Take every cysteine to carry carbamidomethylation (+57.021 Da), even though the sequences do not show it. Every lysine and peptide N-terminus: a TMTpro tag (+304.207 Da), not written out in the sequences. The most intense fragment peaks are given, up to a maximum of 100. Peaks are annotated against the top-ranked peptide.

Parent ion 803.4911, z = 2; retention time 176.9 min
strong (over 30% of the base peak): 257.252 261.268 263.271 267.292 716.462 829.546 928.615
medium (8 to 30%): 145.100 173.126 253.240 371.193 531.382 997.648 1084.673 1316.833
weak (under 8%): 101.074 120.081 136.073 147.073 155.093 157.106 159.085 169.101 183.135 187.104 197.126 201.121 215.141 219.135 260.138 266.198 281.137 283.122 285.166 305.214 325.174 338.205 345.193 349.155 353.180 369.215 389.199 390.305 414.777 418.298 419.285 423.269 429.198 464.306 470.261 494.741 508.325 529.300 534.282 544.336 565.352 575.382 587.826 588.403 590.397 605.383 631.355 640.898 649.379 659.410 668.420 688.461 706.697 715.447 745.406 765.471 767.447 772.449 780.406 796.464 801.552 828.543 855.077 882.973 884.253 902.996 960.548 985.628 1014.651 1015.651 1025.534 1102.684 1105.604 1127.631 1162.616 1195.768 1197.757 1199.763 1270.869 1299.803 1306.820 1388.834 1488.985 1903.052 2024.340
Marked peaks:
* 201.121 = y2-H2O+
* 215.141 = internal-IT
* 219.135 = y2+
* 305.214 = whole tag
* 390.305 = a1+
* 418.298 = b1+
* 531.382 = b2+
* 588.403 = b3+
* 716.462 = b4+
* 801.552 = a5+
* 829.546 = b5+
* 928.615 = b6+
* 1015.651 = b7+
* 1084.673 = b8-H2O+
* 1102.684 = b8+
* 1197.757 = b9-H2O+
Peptide call: LIGQIVSSITASL (very strong)
Modifications: only the fixed ones; Formula: C66[13C]7H129N15[15N]2O22; Cleavages seen: 9 of 12; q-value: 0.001; Neutral mass: 1604.968 Da; Order not shown by the fragments: I9-A11, S12-L13

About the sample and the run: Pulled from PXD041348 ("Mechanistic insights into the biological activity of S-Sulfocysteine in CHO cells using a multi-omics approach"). Source species: Cricetulus griseus. Experimental condition: run type: fraction series; strain: CHO-K1 GS; material: cells; extract: tryptic peptides, high pH reversed-phase fraction; fraction: fraction 1. Proteolytic enzyme: trypsin. Instrument | timsTOF Pro.